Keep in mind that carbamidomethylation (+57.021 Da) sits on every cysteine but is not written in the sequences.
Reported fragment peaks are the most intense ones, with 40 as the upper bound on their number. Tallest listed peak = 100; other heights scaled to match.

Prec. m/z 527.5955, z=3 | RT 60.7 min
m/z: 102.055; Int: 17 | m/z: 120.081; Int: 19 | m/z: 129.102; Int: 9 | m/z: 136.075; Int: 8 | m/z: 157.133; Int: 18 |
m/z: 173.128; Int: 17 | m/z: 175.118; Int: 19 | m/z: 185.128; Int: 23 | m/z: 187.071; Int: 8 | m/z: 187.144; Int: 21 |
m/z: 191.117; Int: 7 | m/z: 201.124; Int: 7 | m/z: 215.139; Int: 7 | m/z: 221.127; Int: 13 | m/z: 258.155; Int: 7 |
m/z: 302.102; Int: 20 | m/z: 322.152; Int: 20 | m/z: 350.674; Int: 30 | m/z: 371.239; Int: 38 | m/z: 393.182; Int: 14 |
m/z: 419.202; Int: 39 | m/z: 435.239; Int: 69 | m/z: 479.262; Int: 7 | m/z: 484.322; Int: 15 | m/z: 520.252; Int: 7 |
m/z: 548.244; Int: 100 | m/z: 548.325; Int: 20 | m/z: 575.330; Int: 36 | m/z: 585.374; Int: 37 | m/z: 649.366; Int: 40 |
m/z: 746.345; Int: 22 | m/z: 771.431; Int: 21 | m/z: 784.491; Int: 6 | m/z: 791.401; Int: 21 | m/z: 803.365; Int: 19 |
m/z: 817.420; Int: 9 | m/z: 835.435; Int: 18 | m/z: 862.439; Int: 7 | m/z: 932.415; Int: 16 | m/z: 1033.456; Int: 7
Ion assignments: y1 +R = 175.118; y2 +M(ox) = 322.152; y3 +L = 435.239; y4 +I = 548.325; y5 +T = 649.366; y7 +GE = 835.435; b3 +RFD = 419.202; b4 +E = 548.244; b6 +PT = 746.345; b7 +G = 803.365; b8 +E = 932.415; b9 +T = 1033.456; y2-64 = 258.155; y3-64 = 371.239; y4-64 = 484.322; y5-64 = 585.374; y7-64 = 771.431; y7-18 = 817.420; b7-18^2 = 393.182; a4 = 520.252; int(GE) = 187.071; int(TI-28) = 187.144; int(TI) = 215.139; imm(E) = 102.055; imm(F) = 120.081
Candidates:
1. RFDEPTGETILM(ox)R	0.99
Modifications: oxidation on M12
Formula: C67H109N19O23S
Calculated monoisotopic mass: 1579.7664 Da
Error: -1.1 ppm
Matched intensity: 73%
Backbone bonds with an ion: 9 of 12
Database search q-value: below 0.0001
Protein match: Aspartyl/glutamyl-tRNA(Asn/Gln) amidotransferase subunit B (gatB, A0A3Q8CX12)
Taxon: Liquorilactobacillus hordei
Neutral mass: 1579.765 Da
Order taken from the database: R1-D3, P5-T6

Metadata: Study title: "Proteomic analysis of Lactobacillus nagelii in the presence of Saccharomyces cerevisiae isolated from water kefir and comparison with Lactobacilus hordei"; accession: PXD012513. The digestion used trypsin. Run on Q Exactive HF, fragmented with HCD.